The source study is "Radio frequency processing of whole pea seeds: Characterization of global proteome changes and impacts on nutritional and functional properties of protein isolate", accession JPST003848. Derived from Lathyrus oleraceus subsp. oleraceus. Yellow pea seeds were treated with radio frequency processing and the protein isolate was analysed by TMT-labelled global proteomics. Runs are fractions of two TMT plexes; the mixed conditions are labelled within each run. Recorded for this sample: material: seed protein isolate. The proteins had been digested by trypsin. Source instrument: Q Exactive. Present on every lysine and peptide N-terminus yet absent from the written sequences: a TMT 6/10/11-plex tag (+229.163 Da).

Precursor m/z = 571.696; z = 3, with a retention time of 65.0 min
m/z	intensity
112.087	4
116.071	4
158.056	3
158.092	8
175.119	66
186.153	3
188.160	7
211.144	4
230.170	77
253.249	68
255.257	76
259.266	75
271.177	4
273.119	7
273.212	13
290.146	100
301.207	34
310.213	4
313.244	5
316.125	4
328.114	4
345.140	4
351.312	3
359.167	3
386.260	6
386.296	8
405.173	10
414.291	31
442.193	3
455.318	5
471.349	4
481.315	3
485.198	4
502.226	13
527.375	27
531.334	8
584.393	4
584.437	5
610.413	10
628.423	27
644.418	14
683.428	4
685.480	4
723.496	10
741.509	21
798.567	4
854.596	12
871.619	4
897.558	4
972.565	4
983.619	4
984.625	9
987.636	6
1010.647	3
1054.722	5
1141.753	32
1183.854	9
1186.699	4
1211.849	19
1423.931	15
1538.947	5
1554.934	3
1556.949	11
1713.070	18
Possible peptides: not identified
Precursor neutral mass: 1712.066 Da